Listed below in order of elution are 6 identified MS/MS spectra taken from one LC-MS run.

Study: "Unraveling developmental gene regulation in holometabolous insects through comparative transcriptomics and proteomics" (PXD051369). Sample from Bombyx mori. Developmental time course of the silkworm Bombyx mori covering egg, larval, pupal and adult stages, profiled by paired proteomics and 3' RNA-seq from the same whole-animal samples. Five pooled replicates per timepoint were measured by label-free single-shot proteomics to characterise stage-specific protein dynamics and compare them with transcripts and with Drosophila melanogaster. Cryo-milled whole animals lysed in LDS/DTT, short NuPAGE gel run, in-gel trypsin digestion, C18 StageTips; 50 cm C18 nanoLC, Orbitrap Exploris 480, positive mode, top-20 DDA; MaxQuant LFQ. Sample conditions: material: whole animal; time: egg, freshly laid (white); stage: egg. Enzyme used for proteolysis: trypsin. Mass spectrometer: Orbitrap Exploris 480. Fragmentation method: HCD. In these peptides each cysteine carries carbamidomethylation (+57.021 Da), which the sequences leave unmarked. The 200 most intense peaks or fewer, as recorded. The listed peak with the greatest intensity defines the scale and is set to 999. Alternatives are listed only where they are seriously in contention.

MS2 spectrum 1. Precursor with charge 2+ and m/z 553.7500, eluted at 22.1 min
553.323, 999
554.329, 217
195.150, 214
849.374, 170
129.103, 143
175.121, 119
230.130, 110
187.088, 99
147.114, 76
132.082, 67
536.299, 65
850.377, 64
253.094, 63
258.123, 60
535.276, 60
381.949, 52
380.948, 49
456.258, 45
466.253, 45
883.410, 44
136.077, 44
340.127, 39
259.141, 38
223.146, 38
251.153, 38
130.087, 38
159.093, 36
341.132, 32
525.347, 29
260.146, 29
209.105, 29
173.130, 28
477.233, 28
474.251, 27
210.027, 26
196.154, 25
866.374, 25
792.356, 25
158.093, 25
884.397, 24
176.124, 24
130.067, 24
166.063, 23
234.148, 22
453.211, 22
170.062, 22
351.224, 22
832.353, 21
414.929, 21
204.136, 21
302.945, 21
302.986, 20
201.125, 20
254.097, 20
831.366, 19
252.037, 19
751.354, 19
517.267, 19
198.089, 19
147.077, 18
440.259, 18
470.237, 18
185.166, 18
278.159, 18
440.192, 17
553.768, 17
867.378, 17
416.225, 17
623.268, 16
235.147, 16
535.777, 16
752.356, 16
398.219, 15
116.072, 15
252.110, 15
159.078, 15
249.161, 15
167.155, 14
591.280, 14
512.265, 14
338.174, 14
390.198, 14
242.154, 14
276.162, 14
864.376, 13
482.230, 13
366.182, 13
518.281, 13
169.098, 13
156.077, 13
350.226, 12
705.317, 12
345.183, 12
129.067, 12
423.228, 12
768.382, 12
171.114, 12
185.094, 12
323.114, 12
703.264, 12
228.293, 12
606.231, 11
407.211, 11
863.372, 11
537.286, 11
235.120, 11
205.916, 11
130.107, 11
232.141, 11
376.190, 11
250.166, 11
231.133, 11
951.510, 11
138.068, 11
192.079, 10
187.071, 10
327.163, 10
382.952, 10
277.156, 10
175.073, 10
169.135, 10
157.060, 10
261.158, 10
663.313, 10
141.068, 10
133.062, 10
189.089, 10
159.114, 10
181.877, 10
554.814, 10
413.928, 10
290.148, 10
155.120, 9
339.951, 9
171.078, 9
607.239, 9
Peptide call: AWGSNNSNEK, probability 0.99
Precursor error: +6.0 ppm | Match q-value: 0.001 | Neutral mass: 1105.485 Da
Assigned peaks:
147.11 y1
390.20 y3
477.23 y4
591.28 y5
705.32 y6
792.36 y7
849.37 y8
258.12 b2
129.10 y1-H2O
130.09 y1-NH3
831.37 y8-H2O
832.35 y8-NH3
230.13 a2
159.09 Imm-W
130.11 y1-H2O 13C
231.13 a2 13C
850.38 y8 13C

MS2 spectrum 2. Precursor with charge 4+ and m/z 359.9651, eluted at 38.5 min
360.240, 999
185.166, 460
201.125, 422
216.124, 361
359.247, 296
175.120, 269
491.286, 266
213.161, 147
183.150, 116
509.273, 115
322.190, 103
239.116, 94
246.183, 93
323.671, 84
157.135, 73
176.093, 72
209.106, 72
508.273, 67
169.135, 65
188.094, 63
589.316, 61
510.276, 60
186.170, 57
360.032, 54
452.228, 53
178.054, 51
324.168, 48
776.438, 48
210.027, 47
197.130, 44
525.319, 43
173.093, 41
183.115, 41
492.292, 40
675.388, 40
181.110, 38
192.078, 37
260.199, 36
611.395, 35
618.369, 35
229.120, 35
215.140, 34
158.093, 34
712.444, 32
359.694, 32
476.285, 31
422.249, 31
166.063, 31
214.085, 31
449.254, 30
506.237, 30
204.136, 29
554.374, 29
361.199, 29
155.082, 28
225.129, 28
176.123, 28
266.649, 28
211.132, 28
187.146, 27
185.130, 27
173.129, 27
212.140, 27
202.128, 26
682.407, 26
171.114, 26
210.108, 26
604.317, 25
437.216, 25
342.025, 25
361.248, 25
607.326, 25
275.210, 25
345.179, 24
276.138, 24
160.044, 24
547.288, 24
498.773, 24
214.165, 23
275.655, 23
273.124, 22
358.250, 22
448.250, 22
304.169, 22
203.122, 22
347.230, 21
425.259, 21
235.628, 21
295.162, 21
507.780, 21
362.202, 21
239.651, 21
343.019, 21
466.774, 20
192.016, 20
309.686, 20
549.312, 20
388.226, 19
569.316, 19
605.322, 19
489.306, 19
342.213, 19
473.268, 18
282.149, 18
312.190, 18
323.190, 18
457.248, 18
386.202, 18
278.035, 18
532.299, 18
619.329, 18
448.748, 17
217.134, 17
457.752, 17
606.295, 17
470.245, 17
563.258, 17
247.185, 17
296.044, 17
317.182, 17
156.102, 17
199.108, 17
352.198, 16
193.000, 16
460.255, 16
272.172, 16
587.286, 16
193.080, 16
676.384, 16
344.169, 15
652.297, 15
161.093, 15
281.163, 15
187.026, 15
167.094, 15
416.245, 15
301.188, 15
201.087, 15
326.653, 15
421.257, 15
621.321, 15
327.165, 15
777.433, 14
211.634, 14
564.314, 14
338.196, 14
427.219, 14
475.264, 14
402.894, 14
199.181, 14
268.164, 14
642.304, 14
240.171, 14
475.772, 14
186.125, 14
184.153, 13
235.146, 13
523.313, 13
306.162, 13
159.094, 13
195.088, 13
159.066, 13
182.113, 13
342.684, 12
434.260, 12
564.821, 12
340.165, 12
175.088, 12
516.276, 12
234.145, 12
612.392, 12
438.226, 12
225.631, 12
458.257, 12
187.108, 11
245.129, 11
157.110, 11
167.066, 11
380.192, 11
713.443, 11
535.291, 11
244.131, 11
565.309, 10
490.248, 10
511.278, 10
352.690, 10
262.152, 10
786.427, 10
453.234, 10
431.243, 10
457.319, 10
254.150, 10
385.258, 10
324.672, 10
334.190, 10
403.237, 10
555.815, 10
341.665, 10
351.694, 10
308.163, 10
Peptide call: IVPITHTGPVM[Oxidation]KK, probability 0.99
Precursor error: +6.4 ppm | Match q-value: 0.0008 | Neutral mass: 1435.831 Da
Assigned peaks:
275.21 y2
422.25 y3
618.37 y5
309.69 y5(2+)
675.39 y6
338.20 y6(2+)
776.44 y7
457.25 y8(2+)
507.78 y9(2+)
564.31 y10(2+)
213.16 b2
358.25 y3-CH4SO
457.32 y4-CH4SO
554.37 y5-CH4SO
611.40 y6-CH4SO
712.44 y7-CH4SO
448.25 y8-H2O(2+)
498.77 y9-H2O(2+)
555.82 y10-NH3(2+)
185.17 a2
186.17 a2 13C
214.17 b2 13C
448.75 y8-H2O(2+) 13C
457.75 y8(2+) 13C
458.26 y8(2+) 13C2
564.82 y10(2+) 13C
713.44 y7-CH4SO 13C

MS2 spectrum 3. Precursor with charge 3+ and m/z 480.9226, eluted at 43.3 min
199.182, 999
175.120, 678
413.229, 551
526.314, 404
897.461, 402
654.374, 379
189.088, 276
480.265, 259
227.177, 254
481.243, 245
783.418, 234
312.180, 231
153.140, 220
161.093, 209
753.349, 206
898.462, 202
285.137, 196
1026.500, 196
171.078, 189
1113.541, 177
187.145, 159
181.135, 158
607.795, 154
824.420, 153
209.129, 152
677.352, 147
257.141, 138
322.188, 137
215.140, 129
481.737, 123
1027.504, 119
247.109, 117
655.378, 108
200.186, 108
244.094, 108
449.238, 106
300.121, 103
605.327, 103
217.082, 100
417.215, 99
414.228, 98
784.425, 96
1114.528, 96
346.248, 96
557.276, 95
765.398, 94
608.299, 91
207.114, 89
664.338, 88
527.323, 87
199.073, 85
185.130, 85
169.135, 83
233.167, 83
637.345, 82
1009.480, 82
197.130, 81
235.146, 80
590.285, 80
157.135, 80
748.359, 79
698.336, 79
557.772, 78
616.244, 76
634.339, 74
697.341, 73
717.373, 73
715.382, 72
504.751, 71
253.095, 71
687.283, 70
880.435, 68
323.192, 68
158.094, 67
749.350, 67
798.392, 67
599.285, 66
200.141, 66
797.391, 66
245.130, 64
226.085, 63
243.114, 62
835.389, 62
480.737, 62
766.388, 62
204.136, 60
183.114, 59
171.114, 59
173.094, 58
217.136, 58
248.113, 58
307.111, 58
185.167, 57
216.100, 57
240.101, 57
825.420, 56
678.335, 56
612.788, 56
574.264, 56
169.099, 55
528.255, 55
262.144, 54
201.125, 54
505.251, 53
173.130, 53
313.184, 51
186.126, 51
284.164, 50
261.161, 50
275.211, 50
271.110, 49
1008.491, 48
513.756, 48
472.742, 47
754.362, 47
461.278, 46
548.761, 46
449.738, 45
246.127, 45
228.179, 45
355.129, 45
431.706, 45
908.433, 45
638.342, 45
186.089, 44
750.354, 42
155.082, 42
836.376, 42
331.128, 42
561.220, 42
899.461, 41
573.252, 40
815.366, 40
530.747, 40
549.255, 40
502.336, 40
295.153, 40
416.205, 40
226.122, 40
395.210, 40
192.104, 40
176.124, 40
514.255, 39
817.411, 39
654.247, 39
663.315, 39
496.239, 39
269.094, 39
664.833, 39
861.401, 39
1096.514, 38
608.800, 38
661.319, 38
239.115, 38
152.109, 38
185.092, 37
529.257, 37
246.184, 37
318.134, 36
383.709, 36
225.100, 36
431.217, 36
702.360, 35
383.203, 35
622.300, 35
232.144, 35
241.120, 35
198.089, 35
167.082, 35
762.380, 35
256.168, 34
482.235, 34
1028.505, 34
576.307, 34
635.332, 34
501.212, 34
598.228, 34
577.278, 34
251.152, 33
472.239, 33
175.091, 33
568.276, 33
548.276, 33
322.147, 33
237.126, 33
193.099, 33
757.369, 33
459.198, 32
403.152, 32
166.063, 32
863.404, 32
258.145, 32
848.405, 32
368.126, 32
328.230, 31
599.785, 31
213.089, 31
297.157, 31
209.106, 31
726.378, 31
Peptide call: ILTSENEQLTHR, probability 0.99
Precursor error: +6.3 ppm | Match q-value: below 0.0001 | Neutral mass: 1439.746 Da
Assigned peaks:
175.12 y1
312.18 y2
413.23 y3
526.31 y4
654.37 y5
783.42 y6
897.46 y7
449.24 y7(2+)
1026.50 y8
513.76 y8(2+)
1113.54 y9
557.28 y9(2+)
607.80 y10(2+)
664.34 y11(2+)
227.18 b2
328.23 b3
158.09 y1-NH3
295.15 y2-NH3
637.35 y5-NH3
766.39 y6-NH3
383.20 y6-H2O(2+)
880.44 y7-NH3
1008.49 y8-H2O
1009.48 y8-NH3
504.75 y8-H2O(2+)
1096.51 y9-NH3
548.76 y9-NH3(2+)
599.29 y10-NH3(2+)
199.18 a2
161.09 int TS-CO
171.08 int TS-H2O
187.15 int LT-CO
189.09 int TS
197.13 int LT-H2O
199.07 int SE-H2O
215.14 int LT
216.10 int EN-CO
217.08 int SE
226.09 int EN-H2O
239.12 int TH
244.09 int EN
300.12 int TSE-H2O
318.13 int TSE
331.13 int SEN
431.22 int LTSE
176.12 y1 13C
200.19 a2 13C
228.18 b2 13C
313.18 y2 13C
414.23 y3 13C
449.74 y7(2+) 13C
505.25 y8-H2O(2+) 13C
514.26 y8(2+) 13C
599.79 y10-NH3(2+) 13C
608.30 y10(2+) 13C
608.80 y10(2+) 13C2
655.38 y5 13C
784.43 y6 13C
898.46 y7 13C
899.46 y7 13C2
1027.50 y8 13C
1028.51 y8 13C2

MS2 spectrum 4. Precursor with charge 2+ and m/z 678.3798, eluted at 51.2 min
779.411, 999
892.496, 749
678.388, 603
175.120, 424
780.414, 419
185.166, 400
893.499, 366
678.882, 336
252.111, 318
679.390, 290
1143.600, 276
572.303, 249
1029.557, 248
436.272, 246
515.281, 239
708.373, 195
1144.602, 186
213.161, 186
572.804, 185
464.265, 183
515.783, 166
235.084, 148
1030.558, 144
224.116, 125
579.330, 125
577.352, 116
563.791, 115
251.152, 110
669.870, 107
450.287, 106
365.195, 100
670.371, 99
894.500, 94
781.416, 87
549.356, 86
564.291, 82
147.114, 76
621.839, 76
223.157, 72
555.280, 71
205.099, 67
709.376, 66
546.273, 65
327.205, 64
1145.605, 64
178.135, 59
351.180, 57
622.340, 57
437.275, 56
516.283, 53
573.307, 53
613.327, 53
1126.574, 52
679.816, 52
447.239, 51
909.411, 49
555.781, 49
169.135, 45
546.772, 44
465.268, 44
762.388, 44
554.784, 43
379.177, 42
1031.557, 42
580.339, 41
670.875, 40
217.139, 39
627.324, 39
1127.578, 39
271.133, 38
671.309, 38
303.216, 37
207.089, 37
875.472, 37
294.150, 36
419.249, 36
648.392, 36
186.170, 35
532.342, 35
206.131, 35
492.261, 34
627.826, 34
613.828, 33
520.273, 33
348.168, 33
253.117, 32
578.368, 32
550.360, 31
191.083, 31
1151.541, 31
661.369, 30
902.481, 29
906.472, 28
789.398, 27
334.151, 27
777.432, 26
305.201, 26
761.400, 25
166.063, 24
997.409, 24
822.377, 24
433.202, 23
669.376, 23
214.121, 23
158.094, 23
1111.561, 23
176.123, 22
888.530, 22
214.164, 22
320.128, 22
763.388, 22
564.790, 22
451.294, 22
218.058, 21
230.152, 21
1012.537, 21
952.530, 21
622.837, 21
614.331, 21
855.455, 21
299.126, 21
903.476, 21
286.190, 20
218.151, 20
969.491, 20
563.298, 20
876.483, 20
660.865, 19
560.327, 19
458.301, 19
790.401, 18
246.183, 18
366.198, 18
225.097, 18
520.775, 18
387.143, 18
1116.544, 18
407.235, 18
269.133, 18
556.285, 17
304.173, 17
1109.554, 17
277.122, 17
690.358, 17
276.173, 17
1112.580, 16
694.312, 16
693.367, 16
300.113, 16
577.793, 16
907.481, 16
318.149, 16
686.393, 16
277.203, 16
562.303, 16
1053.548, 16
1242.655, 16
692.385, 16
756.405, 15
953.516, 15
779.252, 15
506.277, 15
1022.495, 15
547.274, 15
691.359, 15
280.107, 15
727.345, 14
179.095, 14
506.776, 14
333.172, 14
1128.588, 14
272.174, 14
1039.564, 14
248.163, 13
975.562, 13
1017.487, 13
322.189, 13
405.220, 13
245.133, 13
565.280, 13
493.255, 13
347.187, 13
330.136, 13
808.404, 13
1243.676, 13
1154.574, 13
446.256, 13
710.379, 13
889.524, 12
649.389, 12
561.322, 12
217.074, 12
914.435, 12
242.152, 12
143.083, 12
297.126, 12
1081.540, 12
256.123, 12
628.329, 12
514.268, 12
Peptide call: LVNHLAEEFKR, probability 0.99
Precursor error: +6.9 ppm | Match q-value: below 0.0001 | Neutral mass: 1354.745 Da
Assigned peaks:
175.12 y1
303.22 y2
450.29 y3
579.33 y4
708.37 y5
779.41 y6
892.50 y7
1029.56 y8
515.28 y8(2+)
1143.60 y9
572.30 y9(2+)
621.84 y10(2+)
213.16 b2
327.21 b3
464.27 b4
577.35 b5
648.39 b6
777.43 b7
906.47 b8
1053.55 b9
158.09 y1-NH3
286.19 y2-NH3
561.32 y4-H2O
562.30 y4-NH3
690.36 y5-H2O
761.40 y6-H2O
762.39 y6-NH3
875.47 y7-NH3
1012.54 y8-NH3
506.28 y8-H2O(2+)
1126.57 y9-NH3
563.30 y9-H2O(2+)
563.79 y9-NH3(2+)
613.33 y10-NH3(2+)
446.26 b4-H2O
447.24 b4-NH3
560.33 b5-NH3
185.17 a2
436.27 a4
549.36 a5
669.38 parent-H2O(2+)
669.87 parent-NH3(2+)
214.12 int VN
223.16 int HL-CO
224.12 int NH-CO
251.15 int HL
252.11 int NH
276.17 int FK
277.12 int EF
322.19 int HLA
351.18 int VNH
365.20 int NHL
405.22 int EFK
176.12 y1 13C
186.17 a2 13C
214.16 b2 13C
366.20 int NHL 13C
437.28 a4 13C
451.29 y3 13C
465.27 b4 13C
506.78 y8-H2O(2+) 13C
515.78 y8(2+) 13C
516.28 y8(2+) 13C2
550.36 a5 13C
564.29 y9-NH3(2+) 13C
564.79 y9-NH3(2+) 13C2
572.80 y9(2+) 13C
573.31 y9(2+) 13C2
580.34 y4 13C
613.83 y10-NH3(2+) 13C
614.33 y10-NH3(2+) 13C2
622.34 y10(2+) 13C
622.84 y10(2+) 13C2
649.39 b6 13C
670.37 parent-NH3(2+) 13C
670.88 parent-NH3(2+) 13C2
691.36 y5-H2O 13C
709.38 y5 13C
710.38 y5 13C2
763.39 y6-NH3 13C
780.41 y6 13C
781.42 y6 13C2
876.48 y7-NH3 13C
893.50 y7 13C
894.50 y7 13C2
907.48 b8 13C
1030.56 y8 13C
1031.56 y8 13C2
1127.58 y9-NH3 13C
1128.59 y9-NH3 13C2
1144.60 y9 13C
1145.61 y9 13C2

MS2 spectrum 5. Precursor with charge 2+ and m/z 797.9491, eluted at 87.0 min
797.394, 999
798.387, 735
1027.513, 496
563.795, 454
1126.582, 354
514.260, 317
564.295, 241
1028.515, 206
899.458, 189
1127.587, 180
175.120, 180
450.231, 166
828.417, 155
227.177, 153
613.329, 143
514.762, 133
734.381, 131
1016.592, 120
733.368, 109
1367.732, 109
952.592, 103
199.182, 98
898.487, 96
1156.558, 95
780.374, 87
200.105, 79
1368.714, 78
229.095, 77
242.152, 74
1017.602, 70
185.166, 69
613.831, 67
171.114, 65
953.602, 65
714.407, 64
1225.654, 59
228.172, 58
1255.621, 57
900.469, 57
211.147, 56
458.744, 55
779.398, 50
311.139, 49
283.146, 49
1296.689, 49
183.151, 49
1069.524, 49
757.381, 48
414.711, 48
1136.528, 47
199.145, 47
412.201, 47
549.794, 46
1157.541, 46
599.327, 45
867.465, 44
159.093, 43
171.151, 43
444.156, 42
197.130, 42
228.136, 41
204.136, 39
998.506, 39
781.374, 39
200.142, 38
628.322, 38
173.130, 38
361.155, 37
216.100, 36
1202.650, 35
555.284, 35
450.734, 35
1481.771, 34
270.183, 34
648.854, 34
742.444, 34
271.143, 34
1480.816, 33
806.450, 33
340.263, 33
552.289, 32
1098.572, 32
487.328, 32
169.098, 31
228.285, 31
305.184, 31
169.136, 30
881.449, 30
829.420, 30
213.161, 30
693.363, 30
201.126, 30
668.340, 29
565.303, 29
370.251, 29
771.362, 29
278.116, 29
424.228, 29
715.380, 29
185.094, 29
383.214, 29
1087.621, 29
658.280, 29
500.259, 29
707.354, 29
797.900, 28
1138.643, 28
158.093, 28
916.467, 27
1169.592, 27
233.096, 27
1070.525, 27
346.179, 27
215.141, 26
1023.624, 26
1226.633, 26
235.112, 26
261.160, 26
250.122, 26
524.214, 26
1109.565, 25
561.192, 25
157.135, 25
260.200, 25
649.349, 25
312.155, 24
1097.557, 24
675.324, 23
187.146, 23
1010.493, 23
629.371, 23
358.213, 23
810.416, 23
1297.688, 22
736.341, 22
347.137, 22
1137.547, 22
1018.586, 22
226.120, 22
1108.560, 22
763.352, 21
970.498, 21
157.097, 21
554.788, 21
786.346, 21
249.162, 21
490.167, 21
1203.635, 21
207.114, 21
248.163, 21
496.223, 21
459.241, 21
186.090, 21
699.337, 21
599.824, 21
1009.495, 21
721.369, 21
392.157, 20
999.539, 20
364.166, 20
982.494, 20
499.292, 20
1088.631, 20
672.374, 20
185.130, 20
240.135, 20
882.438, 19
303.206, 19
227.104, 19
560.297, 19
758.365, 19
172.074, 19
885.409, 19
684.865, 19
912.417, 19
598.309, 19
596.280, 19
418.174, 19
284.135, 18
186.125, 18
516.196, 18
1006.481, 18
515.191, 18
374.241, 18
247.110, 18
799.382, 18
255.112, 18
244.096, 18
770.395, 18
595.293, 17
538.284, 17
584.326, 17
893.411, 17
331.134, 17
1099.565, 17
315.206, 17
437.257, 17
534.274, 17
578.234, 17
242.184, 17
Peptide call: ILIVSSDGHLAQWR, probability 0.90
Precursor error: +13.1 ppm | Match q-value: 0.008 | Neutral mass: 1593.884 Da
Assigned peaks:
175.12 y1
560.30 y4
867.47 y7
982.49 y8
1069.52 y9
1156.56 y10
1255.62 y11
628.32 y11(2+)
1368.71 y12
684.87 y12(2+)
227.18 b2
340.26 b3
158.09 y1-NH3
199.18 a2
159.09 Imm-W
1070.53 y9 13C

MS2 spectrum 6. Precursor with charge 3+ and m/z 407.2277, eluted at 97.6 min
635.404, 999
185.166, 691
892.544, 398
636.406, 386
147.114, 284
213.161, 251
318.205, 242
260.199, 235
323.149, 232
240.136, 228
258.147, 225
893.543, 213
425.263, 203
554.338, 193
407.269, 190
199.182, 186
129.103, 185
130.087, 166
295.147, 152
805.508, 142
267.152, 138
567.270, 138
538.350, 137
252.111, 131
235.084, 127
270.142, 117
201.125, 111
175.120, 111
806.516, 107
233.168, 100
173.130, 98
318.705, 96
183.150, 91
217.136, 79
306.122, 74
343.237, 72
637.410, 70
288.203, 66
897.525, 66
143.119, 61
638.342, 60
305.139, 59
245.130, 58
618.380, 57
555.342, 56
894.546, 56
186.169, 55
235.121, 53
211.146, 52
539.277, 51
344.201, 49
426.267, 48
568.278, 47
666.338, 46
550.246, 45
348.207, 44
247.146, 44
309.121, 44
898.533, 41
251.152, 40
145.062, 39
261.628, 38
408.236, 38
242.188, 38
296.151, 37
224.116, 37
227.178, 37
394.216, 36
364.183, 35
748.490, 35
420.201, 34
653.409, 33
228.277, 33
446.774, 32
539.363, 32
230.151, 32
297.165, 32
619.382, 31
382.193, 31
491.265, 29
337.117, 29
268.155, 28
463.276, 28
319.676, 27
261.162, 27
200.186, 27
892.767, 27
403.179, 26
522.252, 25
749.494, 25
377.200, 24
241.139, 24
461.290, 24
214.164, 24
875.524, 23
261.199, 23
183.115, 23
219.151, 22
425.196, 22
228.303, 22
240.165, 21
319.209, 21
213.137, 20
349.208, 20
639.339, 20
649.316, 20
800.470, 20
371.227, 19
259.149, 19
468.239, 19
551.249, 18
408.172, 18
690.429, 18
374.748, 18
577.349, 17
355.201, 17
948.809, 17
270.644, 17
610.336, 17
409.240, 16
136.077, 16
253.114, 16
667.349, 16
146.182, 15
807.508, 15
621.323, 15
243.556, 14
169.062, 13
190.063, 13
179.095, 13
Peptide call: ANHPFVFFLK, probability 0.99
Precursor error: +5.2 ppm | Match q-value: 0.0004 | Neutral mass: 1218.661 Da
Assigned peaks:
147.11 y1
260.20 y2
554.34 y4
653.41 y5
800.47 y6
897.53 y7
323.15 b3
420.20 b4
567.27 b5
666.34 b6
129.10 y1-H2O
130.09 y1-NH3
242.19 y2-H2O
169.06 b2-NH3
305.14 b3-H2O
306.12 b3-NH3
403.18 b4-NH3
550.25 b5-NH3
649.32 b6-NH3
539.28 a5
638.34 a6
610.34 parent(2+)
344.20 int PFV
394.22 int FVF
491.27 int PFVF
551.25 b5-NH3 13C
555.34 y4 13C
568.28 b5 13C
898.53 y7 13C
Looks chimeric with: VLISGLPLHIR (3+), giving y1 175.12, b2 213.16, y2 288.20, y3 425.26, y4 538.35, y5 635.40, y6 748.49, y7 805.51, y8 892.54